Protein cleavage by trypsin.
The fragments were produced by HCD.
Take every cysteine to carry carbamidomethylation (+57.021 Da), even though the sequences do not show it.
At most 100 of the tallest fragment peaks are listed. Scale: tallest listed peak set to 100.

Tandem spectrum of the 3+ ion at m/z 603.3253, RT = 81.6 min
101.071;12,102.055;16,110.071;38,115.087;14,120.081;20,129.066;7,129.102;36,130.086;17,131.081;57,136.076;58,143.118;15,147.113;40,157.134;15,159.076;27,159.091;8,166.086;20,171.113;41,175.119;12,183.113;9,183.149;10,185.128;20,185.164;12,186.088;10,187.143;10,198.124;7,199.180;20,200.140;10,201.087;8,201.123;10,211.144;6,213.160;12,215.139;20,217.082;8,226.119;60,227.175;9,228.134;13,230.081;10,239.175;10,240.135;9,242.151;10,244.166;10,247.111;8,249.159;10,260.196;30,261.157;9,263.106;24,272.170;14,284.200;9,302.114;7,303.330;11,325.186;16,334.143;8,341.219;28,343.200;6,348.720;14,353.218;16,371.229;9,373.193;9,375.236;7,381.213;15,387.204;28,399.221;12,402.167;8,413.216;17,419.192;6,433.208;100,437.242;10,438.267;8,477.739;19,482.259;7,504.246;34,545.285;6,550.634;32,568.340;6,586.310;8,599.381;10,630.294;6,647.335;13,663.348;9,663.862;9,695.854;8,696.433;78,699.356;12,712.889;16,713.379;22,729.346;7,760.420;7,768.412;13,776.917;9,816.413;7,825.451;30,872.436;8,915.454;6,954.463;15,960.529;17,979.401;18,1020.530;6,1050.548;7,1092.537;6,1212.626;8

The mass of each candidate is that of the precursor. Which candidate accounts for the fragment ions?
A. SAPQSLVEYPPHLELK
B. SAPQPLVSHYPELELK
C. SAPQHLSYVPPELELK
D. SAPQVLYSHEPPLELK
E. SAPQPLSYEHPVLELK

D fits best.

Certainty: 0.99
Identified fragments:
mz,ion
101.071,imm(Q)
102.055,imm(E)
110.071,imm(H)
129.102,y1-H2O
130.086,y1-NH3
131.081,a2
136.076,imm(Y)
147.113,y1
159.076,b2
228.134,a3
260.196,y2
325.186,int PQV
341.219,int QVL
348.720,y6++
371.229,y3-H2O
437.242,int EPPL
550.634,y14+++
599.381,y5
663.348,y11++
696.433,y6
712.889,y12++
768.412,y13-NH3++
776.917,y13++
825.451,y14++
1212.626,y10